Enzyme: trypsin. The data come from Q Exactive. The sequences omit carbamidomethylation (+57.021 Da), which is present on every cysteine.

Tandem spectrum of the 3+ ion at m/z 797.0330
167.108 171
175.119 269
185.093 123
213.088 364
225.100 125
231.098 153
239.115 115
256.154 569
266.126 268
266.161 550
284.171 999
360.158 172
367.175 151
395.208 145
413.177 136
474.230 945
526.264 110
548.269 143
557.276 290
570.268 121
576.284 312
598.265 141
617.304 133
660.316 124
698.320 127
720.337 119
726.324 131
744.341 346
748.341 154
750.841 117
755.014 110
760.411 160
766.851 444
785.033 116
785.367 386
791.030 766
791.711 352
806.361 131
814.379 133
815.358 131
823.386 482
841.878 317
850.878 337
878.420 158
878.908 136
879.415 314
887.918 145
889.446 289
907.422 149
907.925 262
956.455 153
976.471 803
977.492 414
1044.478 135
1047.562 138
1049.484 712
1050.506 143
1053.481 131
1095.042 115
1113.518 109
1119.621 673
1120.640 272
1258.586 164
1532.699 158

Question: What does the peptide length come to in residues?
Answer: It contains 21 residues.

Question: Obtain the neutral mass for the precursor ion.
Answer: Computed: 2388.077 Da. Method: (m/z − 1.00728) × 3.

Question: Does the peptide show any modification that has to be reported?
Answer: The answer is no.

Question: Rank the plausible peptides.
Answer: ETFTHQLGSMGSHSEALYEHK
Probability: 0.99
Runners-up: none close

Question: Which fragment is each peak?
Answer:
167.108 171 ?
175.119 269 ?
185.093 123 ?
213.088 364 b2-H2O
225.100 125 internal-SH
231.098 153 b2
239.115 115 internal-TH
256.154 569 ?
266.126 268 internal-HQ
266.161 550 y2-H2O
284.171 999 y2
360.158 172 b3-H2O
367.175 151 internal-THQ
395.208 145 y3-H2O
413.177 136 ?
474.230 945 ?
526.264 110 ?
548.269 143 y9-H2O++
557.276 290 y9++
570.268 121 ?
576.284 312 y4
598.265 141 b5-H2O
617.304 133 ?
660.316 124 ?
698.320 127 b13-H2O++
720.337 119 ?
726.324 131 b6-H2O
744.341 346 b6
748.341 154 ?
750.841 117 b14++
755.014 110 ?
760.411 160 y6
766.851 444 y14++
785.033 116 ?
785.367 386 ?
791.030 766 precursor-H2O+++
791.711 352 ?
806.361 131 b15-H2O++
814.379 133 y15-H2O++
815.358 131 b15++
823.386 482 y15++
841.878 317 b16-H2O++
850.878 337 b16++
878.420 158 y16-H2O++
878.908 136 y16-NH3++
879.415 314 ?
887.918 145 ?
889.446 289 y7
907.422 149 b17++
907.925 262 b17++ isotope
956.455 153 ?
976.471 803 y8
977.492 414 ?
1044.478 135 b19-H2O++
1047.562 138 ?
1049.484 712 ?
1050.506 143 ?
1053.481 131 b19++
1095.042 115 ?
1113.518 109 y9
1119.621 673 ?
1120.640 272 ?
1258.586 164 b12-H2O
1532.699 158 y14

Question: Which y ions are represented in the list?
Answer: y2, y4, y6, y7, y8, y9, y14 and y15.

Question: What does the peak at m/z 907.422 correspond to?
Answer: The ion observed at m/z 907.422 is b17++. It represents the first 17 residues (ETFTHQLGSMGSHSEAL), charge 2+.